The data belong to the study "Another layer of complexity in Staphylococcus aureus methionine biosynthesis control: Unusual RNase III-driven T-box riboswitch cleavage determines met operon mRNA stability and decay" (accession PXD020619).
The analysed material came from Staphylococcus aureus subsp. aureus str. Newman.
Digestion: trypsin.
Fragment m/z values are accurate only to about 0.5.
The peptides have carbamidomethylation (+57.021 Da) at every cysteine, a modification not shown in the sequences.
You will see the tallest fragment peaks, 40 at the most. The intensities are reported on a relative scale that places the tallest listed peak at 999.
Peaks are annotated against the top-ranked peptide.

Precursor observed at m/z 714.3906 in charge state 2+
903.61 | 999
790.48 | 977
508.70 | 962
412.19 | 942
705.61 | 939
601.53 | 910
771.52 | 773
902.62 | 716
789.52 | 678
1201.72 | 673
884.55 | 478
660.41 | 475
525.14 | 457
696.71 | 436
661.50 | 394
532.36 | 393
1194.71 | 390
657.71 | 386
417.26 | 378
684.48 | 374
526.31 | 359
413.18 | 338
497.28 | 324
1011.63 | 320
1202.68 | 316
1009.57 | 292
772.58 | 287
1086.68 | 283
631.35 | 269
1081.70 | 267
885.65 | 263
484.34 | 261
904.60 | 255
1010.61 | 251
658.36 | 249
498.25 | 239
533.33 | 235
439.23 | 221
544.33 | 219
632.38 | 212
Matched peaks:
484.34,y4
684.48,y6
771.52,y7
884.55,y8
1086.68,y10
1201.72,y11
601.53,y11(2+)
544.33,b5
1081.70,b10
1194.71,b11
705.61,parent-18(2+)
772.58,y7 M+1
885.65,y8 M+1
1202.68,y11 M+1
First choice: LLDSDLSSLHISK (near certain)
PTMs: none; Chemical formula: C62H106N16O22; Matched intensity: 35%; Backbone bonds with an ion: 8 of 12; Neutral mass: 1426.767 Da; Order not fixed by the main ion series: S4-D5, S8-L9, S12-K13